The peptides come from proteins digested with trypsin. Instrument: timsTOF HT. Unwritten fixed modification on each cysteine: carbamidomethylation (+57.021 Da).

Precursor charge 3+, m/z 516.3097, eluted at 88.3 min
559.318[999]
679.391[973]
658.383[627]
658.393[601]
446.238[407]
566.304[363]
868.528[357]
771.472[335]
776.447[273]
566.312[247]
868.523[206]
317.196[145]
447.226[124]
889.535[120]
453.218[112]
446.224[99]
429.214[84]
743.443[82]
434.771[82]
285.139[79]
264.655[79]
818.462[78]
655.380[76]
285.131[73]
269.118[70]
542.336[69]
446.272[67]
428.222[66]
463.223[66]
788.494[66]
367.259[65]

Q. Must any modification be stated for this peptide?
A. No, there is none to report.

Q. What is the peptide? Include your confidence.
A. FHPALIPLVLEAAR [0.99]

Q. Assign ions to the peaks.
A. 285.131 [b2]; 317.196 [y3]; 428.222 [y4-H2O]; 429.214 [y4-NH3]; 434.771 [y8 2+]; 446.238 [y4]; 453.218 [b4]; 542.336 [b10-H2O 2+]; 559.318 [y5]; 566.312 [b5]; 658.393 [y6]; 679.391 [b6]; 771.472 [y7]; 776.447 [b7]; 868.523 [y8]; 889.535 [b8]

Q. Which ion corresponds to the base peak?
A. The m/z 559.318 peak is y5, meaning the last 5 residues (LEAAR), charge 1+.